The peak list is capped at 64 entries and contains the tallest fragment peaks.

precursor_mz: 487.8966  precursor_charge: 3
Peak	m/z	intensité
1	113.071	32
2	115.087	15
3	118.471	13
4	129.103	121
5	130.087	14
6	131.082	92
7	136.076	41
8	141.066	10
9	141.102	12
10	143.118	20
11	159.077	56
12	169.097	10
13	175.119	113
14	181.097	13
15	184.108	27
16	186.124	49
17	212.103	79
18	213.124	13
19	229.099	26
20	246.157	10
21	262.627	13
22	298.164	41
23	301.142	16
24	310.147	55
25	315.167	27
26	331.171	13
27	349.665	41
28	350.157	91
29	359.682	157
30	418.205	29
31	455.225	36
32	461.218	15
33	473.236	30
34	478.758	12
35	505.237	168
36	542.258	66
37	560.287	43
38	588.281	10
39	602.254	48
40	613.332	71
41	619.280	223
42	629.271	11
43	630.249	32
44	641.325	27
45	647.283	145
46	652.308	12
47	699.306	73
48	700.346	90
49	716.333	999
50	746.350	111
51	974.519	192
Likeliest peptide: GTGKEC[Propionamide]VPNSNER
ID confidence: 75%
Not ruled out: another sequence or form - 25%
Measured neutral mass: 1460.668 Da
Labelled peaks: 716.333 y6, 619.280 y5, 505.237 y4, 647.283 b6, 175.119 y1, 746.350 b7, 131.082 a2, 350.157 y6-NH3 2+, 212.103 int(PN), 699.306 y6-NH3, 159.077 b2, 310.147 y5 2+, 186.124 int(GK), 602.254 y5-NH3, 349.665 y6-H2O 2+, 455.225 b5-H2O, 473.236 b5, 418.205 y3, 184.108 int(PN-CO), 315.167 int(GKE), 301.142 y5-H2O 2+, 652.308 y11 2+, 629.271 b6-H2O, 141.066 b2-H2O

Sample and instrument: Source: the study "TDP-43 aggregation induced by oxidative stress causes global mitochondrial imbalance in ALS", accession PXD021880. Origin (species): Mus musculus. The enzyme used for digestion was trypsin. The experiment used Q Exactive HF as its mass spectrometer. Where isotope peaks gave a fragment's charge, it was converted to its singly charged m/z.